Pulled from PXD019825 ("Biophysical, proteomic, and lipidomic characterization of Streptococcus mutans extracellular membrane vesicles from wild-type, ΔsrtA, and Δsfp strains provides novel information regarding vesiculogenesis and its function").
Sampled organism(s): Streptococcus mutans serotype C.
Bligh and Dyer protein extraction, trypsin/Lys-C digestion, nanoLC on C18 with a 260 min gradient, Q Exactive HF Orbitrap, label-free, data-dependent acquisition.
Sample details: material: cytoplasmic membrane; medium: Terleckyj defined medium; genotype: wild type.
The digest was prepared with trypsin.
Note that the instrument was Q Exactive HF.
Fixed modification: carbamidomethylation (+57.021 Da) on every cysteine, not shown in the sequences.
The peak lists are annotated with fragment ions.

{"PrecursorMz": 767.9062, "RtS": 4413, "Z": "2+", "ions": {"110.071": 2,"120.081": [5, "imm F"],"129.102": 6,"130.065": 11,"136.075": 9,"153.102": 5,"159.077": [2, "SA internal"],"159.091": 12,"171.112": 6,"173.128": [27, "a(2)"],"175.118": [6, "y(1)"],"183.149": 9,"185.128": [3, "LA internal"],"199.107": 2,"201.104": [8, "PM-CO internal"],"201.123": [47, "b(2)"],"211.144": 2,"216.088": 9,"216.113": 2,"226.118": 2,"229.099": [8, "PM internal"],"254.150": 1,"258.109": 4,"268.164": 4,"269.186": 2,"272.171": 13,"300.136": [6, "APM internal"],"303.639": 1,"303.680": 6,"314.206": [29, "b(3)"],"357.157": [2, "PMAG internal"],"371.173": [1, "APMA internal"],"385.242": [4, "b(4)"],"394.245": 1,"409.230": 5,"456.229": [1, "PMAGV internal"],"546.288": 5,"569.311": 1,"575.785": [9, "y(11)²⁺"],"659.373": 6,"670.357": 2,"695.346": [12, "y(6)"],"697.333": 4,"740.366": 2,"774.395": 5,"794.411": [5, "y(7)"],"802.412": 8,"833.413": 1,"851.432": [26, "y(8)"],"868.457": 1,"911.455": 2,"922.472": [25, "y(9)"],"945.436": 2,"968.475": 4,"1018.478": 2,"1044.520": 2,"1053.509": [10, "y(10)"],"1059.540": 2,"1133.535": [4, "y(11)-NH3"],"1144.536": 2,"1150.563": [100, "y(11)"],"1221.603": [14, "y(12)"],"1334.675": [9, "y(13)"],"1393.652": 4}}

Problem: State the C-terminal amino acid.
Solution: Arginine, symbol R.

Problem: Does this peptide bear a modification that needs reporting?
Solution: Modifications to report: none.

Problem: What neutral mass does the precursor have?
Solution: Multiplying (m/z − 1.00728) by 2 gives a neutral mass of 1533.798 Da.

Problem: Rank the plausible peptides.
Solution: TVLAPMAGVTNSAFR
Probability correct: 0.99
Other possibilities: -

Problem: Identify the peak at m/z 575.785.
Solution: It is y(11)²⁺ at m/z 575.785: the last 11 residues (PMAGVTNSAFR), charge 2+.

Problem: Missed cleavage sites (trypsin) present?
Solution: Zero missed sites.